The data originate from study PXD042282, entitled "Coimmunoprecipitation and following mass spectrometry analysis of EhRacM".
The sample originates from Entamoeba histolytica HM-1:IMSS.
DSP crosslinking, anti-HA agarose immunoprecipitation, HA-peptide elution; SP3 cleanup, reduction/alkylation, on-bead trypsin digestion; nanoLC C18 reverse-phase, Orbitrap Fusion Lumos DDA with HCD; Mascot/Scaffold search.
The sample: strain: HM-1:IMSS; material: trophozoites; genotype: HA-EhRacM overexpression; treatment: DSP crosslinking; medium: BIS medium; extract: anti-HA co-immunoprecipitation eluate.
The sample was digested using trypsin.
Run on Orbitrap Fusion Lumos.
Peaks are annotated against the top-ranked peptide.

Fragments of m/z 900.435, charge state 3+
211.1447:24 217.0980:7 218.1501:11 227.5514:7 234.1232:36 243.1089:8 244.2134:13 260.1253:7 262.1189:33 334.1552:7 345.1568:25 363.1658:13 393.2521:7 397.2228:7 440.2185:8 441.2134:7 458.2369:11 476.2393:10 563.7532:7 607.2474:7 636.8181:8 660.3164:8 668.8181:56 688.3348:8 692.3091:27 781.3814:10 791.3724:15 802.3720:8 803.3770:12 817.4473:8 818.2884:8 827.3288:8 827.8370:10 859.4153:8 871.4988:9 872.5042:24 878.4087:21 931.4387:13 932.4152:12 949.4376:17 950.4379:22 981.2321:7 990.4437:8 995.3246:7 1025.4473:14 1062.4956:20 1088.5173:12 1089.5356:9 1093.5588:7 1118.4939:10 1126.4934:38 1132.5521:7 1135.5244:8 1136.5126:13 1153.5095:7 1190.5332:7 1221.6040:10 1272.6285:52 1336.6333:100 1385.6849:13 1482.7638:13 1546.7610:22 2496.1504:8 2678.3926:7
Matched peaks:
211.1447 internal PI
218.1501 y2
234.1232 a2
262.1189 b2
334.1552 internal FW
345.1568 b3-H2O
363.1658 b3
397.2228 internal WPI
458.2369 b4-H2O
476.2393 y4
563.7532 y10²⁺
636.8181 y12-CH4SO²⁺
668.8181 y12²⁺
692.3091 y6
791.3724 y7
802.3720 b8-H2O
878.4087 y8
949.4376 b9-H2O
1025.4473 y9
1062.4956 y10-CH4SO
1126.4934 y10
1135.5244 b10-H2O
1136.5126 b10-NH3
1272.6285 y12-CH4SO
1336.6333 y12
1482.7638 y14-CH4SO
1546.7610 y14
ID: NFTLADGTFWPIPITM[+15.9949]SVSEEEAK
Match confidence: probable, 90%
Also possible: none
Monoisotopic mass: 2698.2836 Da | Intensity explained: 64% | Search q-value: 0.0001 | Protein: Sulfate adenylyltransferase (AS, O76156) | Protein positions: 77-100 | Organism: Entamoeba histolytica | Observed mass: 2698.283 Da | Order not fixed by the main ion series: N1-F2, L4-W10, P11-I12, P13-I14, S19-E20, A23-K24